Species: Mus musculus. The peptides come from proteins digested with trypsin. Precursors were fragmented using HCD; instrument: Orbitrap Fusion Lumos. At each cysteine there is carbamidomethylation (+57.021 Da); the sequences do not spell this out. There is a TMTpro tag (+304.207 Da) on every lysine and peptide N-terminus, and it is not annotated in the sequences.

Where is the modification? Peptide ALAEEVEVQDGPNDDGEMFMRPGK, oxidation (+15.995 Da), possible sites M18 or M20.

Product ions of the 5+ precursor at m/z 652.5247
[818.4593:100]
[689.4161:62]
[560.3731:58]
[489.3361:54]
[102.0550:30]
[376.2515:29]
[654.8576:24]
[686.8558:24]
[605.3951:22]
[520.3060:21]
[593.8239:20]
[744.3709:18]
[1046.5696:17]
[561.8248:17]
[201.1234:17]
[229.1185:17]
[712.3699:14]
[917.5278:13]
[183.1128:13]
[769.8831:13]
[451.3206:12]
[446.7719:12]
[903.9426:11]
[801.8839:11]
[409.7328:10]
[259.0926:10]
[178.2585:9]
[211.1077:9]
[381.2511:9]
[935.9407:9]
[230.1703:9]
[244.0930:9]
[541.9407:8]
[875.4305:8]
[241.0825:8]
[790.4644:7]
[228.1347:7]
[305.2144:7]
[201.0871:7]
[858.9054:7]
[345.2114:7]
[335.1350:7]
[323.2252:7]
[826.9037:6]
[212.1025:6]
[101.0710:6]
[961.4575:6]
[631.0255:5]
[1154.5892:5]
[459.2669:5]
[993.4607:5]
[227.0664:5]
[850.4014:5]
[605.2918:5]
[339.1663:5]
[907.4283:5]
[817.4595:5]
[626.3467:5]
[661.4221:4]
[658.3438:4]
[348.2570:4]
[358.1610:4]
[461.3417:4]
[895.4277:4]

The signal assigned to y5^2 at 446.7719 and y6^2 at 520.3060 is compatible with M18 and not with M20. The modification is placed on M18, which gives ALAEEVEVQDGPNDDGEM(ox)FMRPGK.

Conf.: fairly confident
Alternative assignments: ALAEEVEVQDGPNDDGEMFM(ox)RPGK (doubtful)
Peak assignments (first sequence): 101.0710 [immonium Q], 102.0550 [immonium E], 201.0871 [internal AE], 201.1234 [internal EV-28], 211.1077 [internal EV-18], 212.1025 [internal PN], 228.1347 [internal VQ], 229.1185 [internal EV], 241.0825 [internal EE-18], 244.0930 [internal QD], 259.0926 [internal EE], 305.2144 [tag ion], 348.2570 [a1], 358.1610 [internal EEV], 376.2515 [b1], 381.2511 [y4^2], 446.7719 [y5^2], 451.3206 [y1], 461.3417 [a2], 489.3361 [b2], 520.3060 [y6^2], 560.3731 [b3], 561.8248 [y7-64^2], 593.8239 [y7^2], 605.2918 [y13^3], 605.3951 [y3], 626.3467 [y8-64^2], 654.8576 [y9-64^2], 658.3438 [y8^2], 661.4221 [a4], 686.8558 [y9^2], 689.4161 [b4], 712.3699 [y10-64^2], 744.3709 [y10^2], 769.8831 [y11-64^2], 790.4644 [a5], 801.8839 [y11^2], 818.4593 [b5], 826.9037 [y12-64^2], 858.9054 [y12^2], 875.4305 [y13-64^2], 903.9426 [y14-64^2], 907.4283 [y13^2], 917.5278 [b6], 935.9407 [y14^2], 961.4575 [y15-64^2], 993.4607 [y15^2], 1046.5696 [b7]